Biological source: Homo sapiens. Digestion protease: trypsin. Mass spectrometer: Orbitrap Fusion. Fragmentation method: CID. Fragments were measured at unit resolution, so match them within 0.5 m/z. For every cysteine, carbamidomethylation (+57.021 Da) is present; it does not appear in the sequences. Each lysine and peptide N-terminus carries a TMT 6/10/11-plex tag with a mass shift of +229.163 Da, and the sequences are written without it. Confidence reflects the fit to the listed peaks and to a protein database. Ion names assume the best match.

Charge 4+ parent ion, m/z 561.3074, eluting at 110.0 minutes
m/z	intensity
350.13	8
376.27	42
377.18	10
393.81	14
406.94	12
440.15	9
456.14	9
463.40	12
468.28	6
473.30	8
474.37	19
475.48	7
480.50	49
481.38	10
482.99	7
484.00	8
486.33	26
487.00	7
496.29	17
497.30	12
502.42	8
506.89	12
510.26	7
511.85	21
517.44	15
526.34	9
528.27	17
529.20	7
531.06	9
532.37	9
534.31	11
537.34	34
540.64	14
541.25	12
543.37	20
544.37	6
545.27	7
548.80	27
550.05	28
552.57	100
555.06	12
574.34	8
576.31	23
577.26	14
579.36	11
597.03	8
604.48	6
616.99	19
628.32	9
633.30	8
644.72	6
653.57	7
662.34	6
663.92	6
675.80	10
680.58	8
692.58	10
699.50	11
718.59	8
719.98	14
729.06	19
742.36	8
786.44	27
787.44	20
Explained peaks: y1 +K = 376.27, y2 +S = 463.40, y8(2+) = 537.34, y11(2+) +QSA = 680.58, y12(2+) +P = 729.06, b4 = 628.32, b5 +A = 699.50, b6 +S = 786.44, b9(2+) +PQS = 550.05, b12(2+) +APG = 662.34, y1 13C = 377.18
Best hit: N[+0.9840]GILASPQSAPGNLDNSK (probable)
Calculated monoisotopic mass: 2241.2007 Da
Precursor mass error: -0.1 ppm
Backbone bonds with an ion: 9 of 17
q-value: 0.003
Measured neutral mass: 2241.200 Da
Order taken from the database: N1-L4, Q8-S9, P11-G12, N13-N16